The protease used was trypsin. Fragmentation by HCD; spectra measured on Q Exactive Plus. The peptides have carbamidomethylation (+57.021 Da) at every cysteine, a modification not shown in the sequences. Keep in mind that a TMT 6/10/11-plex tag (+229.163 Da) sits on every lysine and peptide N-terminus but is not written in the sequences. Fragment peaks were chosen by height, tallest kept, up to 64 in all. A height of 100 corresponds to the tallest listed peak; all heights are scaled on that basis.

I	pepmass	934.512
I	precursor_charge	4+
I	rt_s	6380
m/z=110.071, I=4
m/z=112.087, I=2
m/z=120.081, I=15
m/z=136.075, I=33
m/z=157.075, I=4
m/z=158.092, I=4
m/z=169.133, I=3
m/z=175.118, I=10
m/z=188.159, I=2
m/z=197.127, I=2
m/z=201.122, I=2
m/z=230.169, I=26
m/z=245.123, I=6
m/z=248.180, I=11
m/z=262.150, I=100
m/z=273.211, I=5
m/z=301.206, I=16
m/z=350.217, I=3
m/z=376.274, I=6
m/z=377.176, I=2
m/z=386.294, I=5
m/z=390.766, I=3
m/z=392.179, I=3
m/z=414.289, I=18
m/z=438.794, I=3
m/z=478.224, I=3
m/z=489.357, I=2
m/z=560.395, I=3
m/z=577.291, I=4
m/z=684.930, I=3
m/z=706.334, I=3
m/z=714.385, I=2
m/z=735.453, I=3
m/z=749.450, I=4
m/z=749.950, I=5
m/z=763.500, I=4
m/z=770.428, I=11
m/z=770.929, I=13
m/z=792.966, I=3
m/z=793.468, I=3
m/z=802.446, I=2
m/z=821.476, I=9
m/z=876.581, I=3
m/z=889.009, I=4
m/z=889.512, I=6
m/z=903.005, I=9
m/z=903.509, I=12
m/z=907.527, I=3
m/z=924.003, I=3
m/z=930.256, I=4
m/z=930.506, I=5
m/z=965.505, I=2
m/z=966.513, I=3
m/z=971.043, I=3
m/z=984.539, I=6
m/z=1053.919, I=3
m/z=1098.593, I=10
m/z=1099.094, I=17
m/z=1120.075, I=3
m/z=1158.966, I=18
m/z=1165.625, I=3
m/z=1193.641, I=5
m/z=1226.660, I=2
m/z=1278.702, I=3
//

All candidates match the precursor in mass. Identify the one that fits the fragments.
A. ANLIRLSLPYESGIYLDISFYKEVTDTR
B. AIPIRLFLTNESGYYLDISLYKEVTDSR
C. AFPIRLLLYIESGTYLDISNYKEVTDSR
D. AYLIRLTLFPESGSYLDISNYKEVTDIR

Answer: B, AIPIRLFLTNESGYYLDISLYKEVTDSR. A count of matched b and y ions gives 2 for A, 18 for B, 9 for C and 4 for D.

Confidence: 99%
Ions assigned: 175.12 -> y1; 262.15 -> y2; 377.18 -> y3; 478.22 -> y4; 577.29 -> y5; 706.33 -> y6; 1226.66 -> y8; 770.43 -> y11(2+); 301.21 -> b1; 414.29 -> b2; 390.77 -> b5(2+); 684.93 -> b10(2+); 749.45 -> b11(2+); 792.97 -> b12(2+); 821.48 -> b13(2+); 903.01 -> b14(2+); 984.54 -> b15(2+); 1098.59 -> b17(2+); 158.09 -> y1-NH3; 245.12 -> y2-NH3; 763.50 -> b5-NH3; 876.58 -> b6-NH3; 438.79 -> b6-NH3(2+); 273.21 -> a1; 386.29 -> a2; 930.26 -> precursor-NH3(4+); 201.12 -> int IS; 392.18 -> int YLD; 112.09 -> imm. R-NH3; 120.08 -> imm. F; 136.08 -> imm. Y; 230.17 -> cleaved tag; 749.95 -> b11(2+) isotope; 770.93 -> y11(2+) isotope; 793.47 -> b12(2+) isotope; 903.51 -> b14(2+) isotope; 930.51 -> precursor-NH3(4+) isotope; 1099.09 -> b17(2+) isotope